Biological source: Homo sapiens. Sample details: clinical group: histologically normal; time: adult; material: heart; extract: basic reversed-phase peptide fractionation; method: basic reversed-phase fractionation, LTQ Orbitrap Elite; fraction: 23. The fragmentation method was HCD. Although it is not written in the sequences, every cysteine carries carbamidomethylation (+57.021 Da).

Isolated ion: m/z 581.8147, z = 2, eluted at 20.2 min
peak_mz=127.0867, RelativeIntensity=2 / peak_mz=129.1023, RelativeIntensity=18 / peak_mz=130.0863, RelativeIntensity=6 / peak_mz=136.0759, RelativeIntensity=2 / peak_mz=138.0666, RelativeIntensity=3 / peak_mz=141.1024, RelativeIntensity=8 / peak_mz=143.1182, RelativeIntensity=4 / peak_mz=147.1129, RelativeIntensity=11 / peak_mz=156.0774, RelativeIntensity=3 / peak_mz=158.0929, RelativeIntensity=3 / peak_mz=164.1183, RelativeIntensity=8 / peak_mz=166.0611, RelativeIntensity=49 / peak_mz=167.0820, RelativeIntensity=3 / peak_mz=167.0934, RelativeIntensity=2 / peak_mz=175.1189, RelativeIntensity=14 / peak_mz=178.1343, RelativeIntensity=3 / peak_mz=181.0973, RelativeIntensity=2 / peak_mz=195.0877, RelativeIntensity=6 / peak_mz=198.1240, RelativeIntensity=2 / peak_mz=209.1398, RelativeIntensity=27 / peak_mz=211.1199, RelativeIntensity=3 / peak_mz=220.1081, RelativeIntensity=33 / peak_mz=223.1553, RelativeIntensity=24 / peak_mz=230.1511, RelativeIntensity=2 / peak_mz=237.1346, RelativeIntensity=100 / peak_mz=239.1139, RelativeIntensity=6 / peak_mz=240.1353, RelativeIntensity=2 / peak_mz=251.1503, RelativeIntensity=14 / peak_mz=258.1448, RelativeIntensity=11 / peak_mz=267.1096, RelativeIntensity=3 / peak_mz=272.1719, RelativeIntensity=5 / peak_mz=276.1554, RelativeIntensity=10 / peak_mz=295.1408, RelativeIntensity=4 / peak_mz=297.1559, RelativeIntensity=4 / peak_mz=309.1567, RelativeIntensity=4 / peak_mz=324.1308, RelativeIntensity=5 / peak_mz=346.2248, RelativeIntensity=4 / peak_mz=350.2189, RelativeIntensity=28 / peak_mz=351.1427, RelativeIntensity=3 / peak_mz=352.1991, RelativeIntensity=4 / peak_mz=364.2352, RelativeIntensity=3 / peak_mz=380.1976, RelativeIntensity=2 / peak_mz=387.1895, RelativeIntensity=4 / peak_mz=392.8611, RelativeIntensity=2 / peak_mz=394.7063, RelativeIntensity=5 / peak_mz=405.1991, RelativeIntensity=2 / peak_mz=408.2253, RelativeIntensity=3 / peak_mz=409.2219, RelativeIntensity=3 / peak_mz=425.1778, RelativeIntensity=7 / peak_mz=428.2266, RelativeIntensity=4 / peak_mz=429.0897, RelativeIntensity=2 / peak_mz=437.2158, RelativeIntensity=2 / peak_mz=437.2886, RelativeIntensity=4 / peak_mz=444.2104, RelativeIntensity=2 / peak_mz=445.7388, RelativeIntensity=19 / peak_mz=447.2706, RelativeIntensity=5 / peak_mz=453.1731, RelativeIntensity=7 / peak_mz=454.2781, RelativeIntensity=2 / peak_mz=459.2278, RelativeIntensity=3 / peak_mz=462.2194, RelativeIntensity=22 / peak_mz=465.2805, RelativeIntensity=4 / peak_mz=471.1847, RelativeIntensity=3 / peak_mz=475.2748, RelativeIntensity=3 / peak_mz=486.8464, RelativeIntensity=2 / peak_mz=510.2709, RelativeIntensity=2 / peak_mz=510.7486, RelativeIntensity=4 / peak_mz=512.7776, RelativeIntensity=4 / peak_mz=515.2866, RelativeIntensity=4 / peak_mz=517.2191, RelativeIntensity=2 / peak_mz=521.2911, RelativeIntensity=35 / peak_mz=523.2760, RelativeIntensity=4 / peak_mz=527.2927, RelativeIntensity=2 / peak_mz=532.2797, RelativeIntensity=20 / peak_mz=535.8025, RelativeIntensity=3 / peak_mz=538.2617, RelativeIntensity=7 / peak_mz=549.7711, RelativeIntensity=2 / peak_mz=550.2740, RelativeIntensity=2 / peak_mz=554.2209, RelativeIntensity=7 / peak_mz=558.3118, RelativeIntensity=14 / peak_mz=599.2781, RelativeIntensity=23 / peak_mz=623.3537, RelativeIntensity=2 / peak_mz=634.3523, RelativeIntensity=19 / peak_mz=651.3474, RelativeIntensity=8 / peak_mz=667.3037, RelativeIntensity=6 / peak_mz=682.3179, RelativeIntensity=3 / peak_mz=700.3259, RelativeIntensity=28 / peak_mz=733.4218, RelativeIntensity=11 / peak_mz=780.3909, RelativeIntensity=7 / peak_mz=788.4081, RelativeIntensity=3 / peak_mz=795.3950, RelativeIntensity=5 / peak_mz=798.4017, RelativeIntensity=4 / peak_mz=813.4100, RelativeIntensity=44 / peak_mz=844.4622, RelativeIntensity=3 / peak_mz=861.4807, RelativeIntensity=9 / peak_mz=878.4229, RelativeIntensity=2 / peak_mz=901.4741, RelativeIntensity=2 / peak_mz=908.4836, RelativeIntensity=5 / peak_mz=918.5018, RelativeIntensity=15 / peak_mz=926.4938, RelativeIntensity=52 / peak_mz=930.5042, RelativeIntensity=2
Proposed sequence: VHIITHGEEK - 0.99
Modified residues: none
Chemical formula: C51H83N15O16
Monoisotopic mass: 1161.6142 Da
Bonds covered: 9 of 9
Annotated peaks:
129.1023,y1-H2O
130.0863,y1-NH3
147.1129,y1
167.0934,internal HG-CO
195.0877,internal HG
209.1398,a2
211.1199,internal TH-CO
223.1553,internal HI-CO
237.1346,b2
239.1139,internal TH
251.1503,internal HI
258.1448,y2-H2O
276.1554,y2
324.1308,internal HGE
350.2189,b3
352.1991,internal ITH
364.2352,internal HII
387.1895,y3-H2O
405.1991,y3
409.2219,internal ITHG
425.1778,internal THGE
444.2104,y4-H2O
453.1731,internal HGEE
462.2194,y4
465.2805,internal HIIT
523.2760,y9-H2O 2+
532.2797,y9 2+
599.2781,y5
682.3179,y6-H2O
700.3259,y6
795.3950,y7-H2O
813.4100,y7
908.4836,y8-H2O
926.4938,y8